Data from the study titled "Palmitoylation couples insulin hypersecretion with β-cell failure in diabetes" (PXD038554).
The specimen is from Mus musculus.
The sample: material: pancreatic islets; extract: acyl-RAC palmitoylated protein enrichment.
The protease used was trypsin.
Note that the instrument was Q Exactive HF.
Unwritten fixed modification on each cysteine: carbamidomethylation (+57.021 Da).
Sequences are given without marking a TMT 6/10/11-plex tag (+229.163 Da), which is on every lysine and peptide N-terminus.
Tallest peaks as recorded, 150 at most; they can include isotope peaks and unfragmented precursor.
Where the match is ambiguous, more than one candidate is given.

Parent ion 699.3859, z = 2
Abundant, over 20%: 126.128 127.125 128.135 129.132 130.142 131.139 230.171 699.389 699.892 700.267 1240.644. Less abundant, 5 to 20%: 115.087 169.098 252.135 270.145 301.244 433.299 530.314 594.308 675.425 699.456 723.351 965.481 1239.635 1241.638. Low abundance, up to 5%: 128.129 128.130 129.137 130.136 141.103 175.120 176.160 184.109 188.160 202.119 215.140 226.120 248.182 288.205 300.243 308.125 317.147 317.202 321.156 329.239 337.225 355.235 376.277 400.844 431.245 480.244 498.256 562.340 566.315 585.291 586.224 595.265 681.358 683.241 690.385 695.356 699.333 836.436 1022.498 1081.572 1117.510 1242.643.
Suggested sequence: SNYELEGK (confidence 99%)
Elemental formula: C56[13C]8H102N12[15N]2O20
Theoretical neutral mass: 1396.7604 Da
Mass error: -2.2 ppm
Explained intensity: 74%
Cleavages seen: 7 of 7
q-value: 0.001
Measured neutral mass: 1396.757 Da
Cleavage: one end was not made by the enzyme
Order taken from the database: none
Ion assignments:
126.128 reporter ion
127.125 reporter ion
128.129 reporter ion
128.130 reporter ion
128.135 reporter ion
129.132 reporter ion
129.137 reporter ion
130.136 reporter ion
130.142 reporter ion
131.139 reporter ion
230.171 intact tag
317.202 b1
376.277 y1
431.245 b2
433.299 y2
562.340 y3
566.315 a3
594.308 b3
675.425 y4
690.385 precursor-18^2+
695.356 a4
699.389 precursor^2+
699.892 precursor^2+ isotope
723.351 b4
836.436 b5
965.481 b6
1022.498 b7
1081.572 y7